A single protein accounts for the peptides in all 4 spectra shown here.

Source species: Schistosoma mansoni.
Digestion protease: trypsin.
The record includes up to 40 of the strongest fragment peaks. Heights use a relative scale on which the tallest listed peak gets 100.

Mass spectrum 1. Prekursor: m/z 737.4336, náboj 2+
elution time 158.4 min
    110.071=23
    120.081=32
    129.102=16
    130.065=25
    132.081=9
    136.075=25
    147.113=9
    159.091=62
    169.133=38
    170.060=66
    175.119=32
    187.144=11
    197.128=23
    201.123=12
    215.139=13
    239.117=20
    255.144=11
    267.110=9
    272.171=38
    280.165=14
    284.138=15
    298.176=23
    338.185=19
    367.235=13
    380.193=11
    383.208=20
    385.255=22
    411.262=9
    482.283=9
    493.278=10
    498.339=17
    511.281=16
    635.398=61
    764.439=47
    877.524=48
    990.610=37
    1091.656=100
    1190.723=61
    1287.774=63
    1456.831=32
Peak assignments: {"Imm-H": 110.071, "Imm-W": 159.091, "PV-CO internal": 169.133, "y1": 175.119, "TL-CO internal": 187.144, "PV internal": 197.128, "VT internal": 201.123, "TL internal": 215.139, "y2-NH3": 255.144, "EH internal": 267.110, "y2": 272.171, "PVT-H2O internal": 280.165, "b2": 284.138, "PVT internal": 298.176, "LEH internal": 380.193, "b3": 383.208, "y3": 385.255, "PVTL internal": 411.262, "LLEH internal": 493.278, "y4": 498.339, "y5": 635.398, "y6": 764.439, "y7": 877.524, "y8": 990.610, "y9": 1091.656, "y10": 1190.723, "y11": 1287.774}
Candidates, best first:
1. WPVTLLEHILPR, 99%

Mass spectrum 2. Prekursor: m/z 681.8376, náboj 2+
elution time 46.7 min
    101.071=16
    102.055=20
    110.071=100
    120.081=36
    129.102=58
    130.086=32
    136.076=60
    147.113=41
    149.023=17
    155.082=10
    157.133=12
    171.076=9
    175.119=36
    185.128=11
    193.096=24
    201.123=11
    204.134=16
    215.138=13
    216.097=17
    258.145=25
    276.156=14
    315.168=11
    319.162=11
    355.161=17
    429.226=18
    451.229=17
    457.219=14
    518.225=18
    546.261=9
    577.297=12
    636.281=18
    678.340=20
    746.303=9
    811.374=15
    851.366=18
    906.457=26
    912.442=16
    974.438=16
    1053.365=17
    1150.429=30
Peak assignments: {"Imm-Q": 101.071, "Imm-E": 102.055, "Imm-H": 110.071, "a2": 129.102, "y1-NH3": 130.086, "Imm-Y": 136.076, "y1": 147.113, "y2-H2O": 258.145, "y2": 276.156, "PQE internal": 355.161, "a4": 429.226, "b4": 457.219, "PQEY internal": 518.225, "b7": 811.374, "y7": 906.457, "b8": 974.438}
Candidates, best first:
1. VGYHPQEYIEK, 99%

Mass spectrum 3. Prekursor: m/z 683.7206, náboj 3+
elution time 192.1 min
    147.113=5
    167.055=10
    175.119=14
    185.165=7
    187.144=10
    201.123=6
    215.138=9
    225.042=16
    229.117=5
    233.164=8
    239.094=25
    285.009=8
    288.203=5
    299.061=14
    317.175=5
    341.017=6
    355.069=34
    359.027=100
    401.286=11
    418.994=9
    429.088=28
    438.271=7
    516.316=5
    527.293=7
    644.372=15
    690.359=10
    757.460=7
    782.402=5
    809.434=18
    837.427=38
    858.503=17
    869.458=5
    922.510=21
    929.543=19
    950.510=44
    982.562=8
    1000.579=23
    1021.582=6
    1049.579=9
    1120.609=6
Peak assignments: {"y1": 175.119, "y2": 288.203, "y3": 401.286, "y4": 516.316, "b4": 527.293, "y5": 644.372, "b5": 690.359, "y6": 757.460, "a6": 809.434, "b6": 837.427, "y7": 858.503, "a7": 922.510, "y8": 929.543, "b7": 950.510, "y9-H2O": 982.562, "y9": 1000.579, "a8": 1021.582, "b8": 1049.579, "b9": 1120.609}
Candidates, best first:
1. LRQEYFLVAATLQDIIR, 99%

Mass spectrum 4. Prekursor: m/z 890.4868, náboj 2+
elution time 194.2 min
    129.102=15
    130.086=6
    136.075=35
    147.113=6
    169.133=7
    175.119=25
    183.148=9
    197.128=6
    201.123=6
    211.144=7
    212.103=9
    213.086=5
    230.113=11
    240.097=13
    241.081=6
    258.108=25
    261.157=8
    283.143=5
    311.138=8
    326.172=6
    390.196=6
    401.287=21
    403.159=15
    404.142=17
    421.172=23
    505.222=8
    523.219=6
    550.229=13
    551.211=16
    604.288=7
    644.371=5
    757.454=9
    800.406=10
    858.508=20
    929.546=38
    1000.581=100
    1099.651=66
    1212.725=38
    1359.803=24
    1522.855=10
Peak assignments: {"Imm-Y": 136.075, "y1": 175.119, "a2": 230.113, "b2-H2O": 240.097, "b2-NH3": 241.081, "b2": 258.108, "FL internal": 261.157, "YF-CO internal": 283.143, "YF internal": 311.138, "y3": 401.287, "b3-H2O": 403.159, "b3-NH3": 404.142, "b3": 421.172, "b4-H2O": 550.229, "b4-NH3": 551.211, "y5": 644.371, "y6": 757.454, "y7": 858.508, "y8": 929.546, "y9": 1000.581, "y10": 1099.651, "y11": 1212.725, "y12": 1359.803, "y13": 1522.855}
Candidates, best first:
1. QEYFLVAATLQDIIR, 99%

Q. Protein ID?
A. Alpha-1,4 glucan phosphorylase (A0A3Q0KNL7).

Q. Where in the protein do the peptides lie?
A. LRQEYFLVAATLQDIIR (292-308), QEYFLVAATLQDIIR (294-308), WPVTLLEHILPR (381-392), VGYHPQEYIEK (720-730).

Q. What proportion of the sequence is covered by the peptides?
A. 40 of its 841 residues (5%).